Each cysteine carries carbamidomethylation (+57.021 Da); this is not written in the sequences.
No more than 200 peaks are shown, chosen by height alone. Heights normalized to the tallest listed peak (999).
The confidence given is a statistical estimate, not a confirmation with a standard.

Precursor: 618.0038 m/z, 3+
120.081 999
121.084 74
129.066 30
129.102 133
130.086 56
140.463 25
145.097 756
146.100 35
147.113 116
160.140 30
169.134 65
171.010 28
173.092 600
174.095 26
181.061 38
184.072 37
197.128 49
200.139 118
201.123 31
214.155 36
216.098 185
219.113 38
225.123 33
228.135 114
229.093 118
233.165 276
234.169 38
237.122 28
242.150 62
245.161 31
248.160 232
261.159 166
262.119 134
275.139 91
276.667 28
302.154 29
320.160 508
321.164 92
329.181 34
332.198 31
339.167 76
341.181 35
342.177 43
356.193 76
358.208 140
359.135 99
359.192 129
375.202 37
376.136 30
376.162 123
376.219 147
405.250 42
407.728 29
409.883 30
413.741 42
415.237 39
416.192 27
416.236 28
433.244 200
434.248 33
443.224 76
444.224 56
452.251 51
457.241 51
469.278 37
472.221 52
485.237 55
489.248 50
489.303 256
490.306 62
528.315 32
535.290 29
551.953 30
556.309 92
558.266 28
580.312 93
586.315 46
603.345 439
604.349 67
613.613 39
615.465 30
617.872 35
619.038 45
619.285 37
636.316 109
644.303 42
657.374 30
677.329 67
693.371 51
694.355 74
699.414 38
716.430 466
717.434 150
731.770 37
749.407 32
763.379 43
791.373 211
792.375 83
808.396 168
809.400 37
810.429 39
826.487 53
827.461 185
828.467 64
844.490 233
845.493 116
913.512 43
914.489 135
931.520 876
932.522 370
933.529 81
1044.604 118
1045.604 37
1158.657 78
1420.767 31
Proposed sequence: TAFIFNNLSQLNLQTK
Estimated confidence: high, 99%
PTMs: none
Error: +0.3 ppm
Matched intensity: 84%
Backbone bonds with an ion: 14 of 15
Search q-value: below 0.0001
Taxon: Trichoplusia ni
Precursor neutral mass: 1850.990 Da
Order taken from the database: T1-A2
Assignments: 147.113 = y1+, 248.160 = y2+, 376.219 = y3+, 489.303 = y4+, 603.345 = y5+, 716.430 = y6+, 844.490 = y7+, 931.520 = y8+, 1044.604 = y9+, 1158.657 = y10+, 173.092 = b2+, 320.160 = b3+, 433.244 = b4+, 580.312 = b5+, 694.355 = b6+, 808.396 = b7+, 129.102 = y1-H2O+, 130.086 = y1-NH3+, 358.208 = y3-H2O+, 359.192 = y3-NH3+, 586.315 = y5-NH3+, 827.461 = y7-NH3+, 413.741 = y7-H2O++, 913.512 = y8-H2O+, 914.489 = y8-NH3+, 415.237 = b4-H2O+, 677.329 = b6-NH3+, 791.373 = b7-NH3+, 145.097 = a2+, 405.250 = a4+, 200.139 = internal NL-CO, 201.123 = internal LS, 214.155 = internal QL-CO, 216.098 = internal SQ, 219.113 = internal AF, 228.135 = internal NL, 229.093 = internal NN, 233.165 = internal FI-CO, 242.150 = internal QL, 261.159 = internal FI, 262.119 = internal FN, 329.181 = internal LSQ, 332.198 = internal AFI, 342.177 = internal NNL, 356.193 = internal QLN, 375.202 = internal IFN, 376.162 = internal FNN, 443.224 = internal NLSQ, 457.241 = internal NLQT, 469.278 = internal QLNL, 489.248 = internal IFNN, 120.081 = imm. F, 121.084 = imm. F isotope, 146.100 = a2+ isotope, 174.095 = b2+ isotope, 234.169 = internal FI-CO isotope, 321.164 = b3+ isotope, 434.248 = b4+ isotope, 490.306 = y4+ isotope, 604.349 = y5+ isotope, 717.434 = y6+ isotope, 792.375 = b7-NH3+ isotope, 809.400 = b7+ isotope, 828.467 = y7-NH3+ isotope, 845.493 = y7+ isotope, 932.522 = y8+ isotope, 933.529 = y8+ 2nd isotope, 1045.604 = y9+ isotope

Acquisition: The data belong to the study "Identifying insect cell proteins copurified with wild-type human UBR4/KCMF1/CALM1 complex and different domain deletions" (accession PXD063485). The sample was prepared from Trichoplusia ni. Recorded for this sample: strain: High Five cells; material: purified recombinant human UBR4/KCMF1/CALM1 complex with copurified insect proteins; extract: HisTrap affinity and size-exclusion purification. Proteins were subjected to digestion with trypsin. Instrument and fragmentation method: Orbitrap Exploris 480, HCD.